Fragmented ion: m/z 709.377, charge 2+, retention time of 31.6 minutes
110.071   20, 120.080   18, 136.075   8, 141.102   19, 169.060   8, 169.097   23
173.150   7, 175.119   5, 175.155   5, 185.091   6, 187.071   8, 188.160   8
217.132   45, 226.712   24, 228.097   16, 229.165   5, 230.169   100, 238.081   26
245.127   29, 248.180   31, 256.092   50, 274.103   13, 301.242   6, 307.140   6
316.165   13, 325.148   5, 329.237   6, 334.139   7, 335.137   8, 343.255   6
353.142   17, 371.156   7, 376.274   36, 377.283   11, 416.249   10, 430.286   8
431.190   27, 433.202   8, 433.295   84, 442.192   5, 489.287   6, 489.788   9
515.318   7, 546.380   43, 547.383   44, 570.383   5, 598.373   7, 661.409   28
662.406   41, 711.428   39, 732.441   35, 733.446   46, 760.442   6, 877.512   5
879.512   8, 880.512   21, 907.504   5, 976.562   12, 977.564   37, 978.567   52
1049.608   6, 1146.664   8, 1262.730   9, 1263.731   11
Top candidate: (ac)-GSSPAPFADIGK(tmt)
Confidence: 99%
Alternatives: none found
Explained intensity: 43%; Backbone bonds with an ion: 10 of 11; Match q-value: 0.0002; Protein match: Mitochondrial outer membrane protein porin 4 (VDAC4, Q9FKM2); Protein positions: 2-13; Protein's organism: Arabidopsis thaliana
Labelled peaks: 376.274 [y1], 433.295 [y2], 546.380 [y3], 661.409 [y4], 732.441 [y5], 879.512 [y6], 976.562 [y7], 187.071 [b2], 274.103 [b3], 371.156 [b4], 442.192 [b5], 169.060 [b2-H2O], 256.092 [b3-H2O], 353.142 [b4-H2O], 316.165 [APF internal], 334.139 [FAD internal], 431.190 [PFAD internal], 120.080 [Imm-F], 230.169 [intact tag], 377.283 [y1 13C]

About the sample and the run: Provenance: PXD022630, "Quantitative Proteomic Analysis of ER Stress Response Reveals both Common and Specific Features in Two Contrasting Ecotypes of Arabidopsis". Derived from Arabidopsis thaliana. The study compares the proteome response to endoplasmic reticulum stress, induced by tunicamycin, in seedlings of two Arabidopsis ecotypes (Col and Ler) differing in stress sensitivity, with a bzip28 bzip60 double mutant in the Col background as a further control. Untreated and treated seedlings were analysed in three biological replicates using TMT isobaric labelling, so each run holds a mix of conditions. Sample conditions: material: whole seedlings. The proteins underwent trypsin digestion. Data were collected with HCD fragmentation on Q Exactive.